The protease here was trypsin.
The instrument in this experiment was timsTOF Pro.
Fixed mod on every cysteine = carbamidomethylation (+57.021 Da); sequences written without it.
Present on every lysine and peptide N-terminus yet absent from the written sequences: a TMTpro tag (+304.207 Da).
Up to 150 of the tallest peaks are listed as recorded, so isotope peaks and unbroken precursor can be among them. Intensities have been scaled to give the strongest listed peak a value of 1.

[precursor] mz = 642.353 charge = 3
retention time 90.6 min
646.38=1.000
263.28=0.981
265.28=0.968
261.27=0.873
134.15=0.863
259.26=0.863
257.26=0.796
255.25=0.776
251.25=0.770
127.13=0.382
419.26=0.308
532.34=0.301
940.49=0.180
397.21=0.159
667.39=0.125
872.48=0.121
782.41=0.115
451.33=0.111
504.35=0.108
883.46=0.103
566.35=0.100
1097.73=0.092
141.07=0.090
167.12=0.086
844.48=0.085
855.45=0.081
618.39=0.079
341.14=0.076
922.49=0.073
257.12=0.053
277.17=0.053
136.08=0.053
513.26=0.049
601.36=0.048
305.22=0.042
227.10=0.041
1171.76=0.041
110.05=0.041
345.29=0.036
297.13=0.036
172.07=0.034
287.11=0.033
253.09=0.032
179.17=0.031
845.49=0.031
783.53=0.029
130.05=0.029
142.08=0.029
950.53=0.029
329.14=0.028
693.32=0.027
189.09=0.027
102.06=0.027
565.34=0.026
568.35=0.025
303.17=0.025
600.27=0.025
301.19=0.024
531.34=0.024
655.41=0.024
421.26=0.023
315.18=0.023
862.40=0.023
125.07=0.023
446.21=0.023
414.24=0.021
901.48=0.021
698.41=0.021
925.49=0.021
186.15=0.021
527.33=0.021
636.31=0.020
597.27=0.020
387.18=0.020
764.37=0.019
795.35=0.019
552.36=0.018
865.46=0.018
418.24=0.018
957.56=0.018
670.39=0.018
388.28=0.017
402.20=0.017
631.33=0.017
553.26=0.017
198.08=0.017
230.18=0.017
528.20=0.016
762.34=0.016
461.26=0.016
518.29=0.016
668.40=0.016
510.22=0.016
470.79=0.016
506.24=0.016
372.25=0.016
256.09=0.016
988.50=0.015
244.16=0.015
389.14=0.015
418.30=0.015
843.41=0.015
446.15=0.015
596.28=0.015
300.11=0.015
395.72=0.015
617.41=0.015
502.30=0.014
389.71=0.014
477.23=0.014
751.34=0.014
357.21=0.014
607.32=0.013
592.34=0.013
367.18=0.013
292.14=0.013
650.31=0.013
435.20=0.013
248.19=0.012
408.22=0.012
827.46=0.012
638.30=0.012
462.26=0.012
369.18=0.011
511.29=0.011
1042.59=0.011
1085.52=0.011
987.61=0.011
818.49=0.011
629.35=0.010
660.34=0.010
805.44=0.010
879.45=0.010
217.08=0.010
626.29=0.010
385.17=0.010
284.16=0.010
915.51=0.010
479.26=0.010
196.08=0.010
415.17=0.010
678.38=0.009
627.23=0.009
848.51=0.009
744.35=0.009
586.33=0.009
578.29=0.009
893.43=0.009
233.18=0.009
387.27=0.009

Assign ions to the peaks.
[(451.33, "y1 +K"), (566.35, "y2 +D"), (667.39, "y3 +T"), (782.41, "y4 +D"), (883.46, "y5 +T"), (940.49, "y6 +G"), (419.26, "b1 +N"), (532.34, "b2 +L"), (646.38, "b3 +N"), (872.48, "b5 +PE"), (1042.59, "b7 +LG"), (865.46, "y5-18"), (922.49, "y6-18"), (518.29, "y7-18^2"), (631.33, "y9-18^2"), (629.35, "b3-17"), (855.45, "b5-17"), (504.35, "a2"), (618.39, "a3"), (844.48, "a5"), (387.18, "LGTD internal"), (397.21, "PELG internal"), (102.06, "Imm-E"), (127.13, "reporter ion"), (134.15, "reporter ion"), (668.40, "y3 13C"), (845.49, "a5 13C")]

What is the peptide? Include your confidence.
1. NLNPELGTDTDK: 99%

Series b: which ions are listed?
b1, b2, b3, b5 and b7.

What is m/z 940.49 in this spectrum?
Assignment for m/z 940.49: y6, i.e. the last 6 residues (GTDTDK), charge 1+.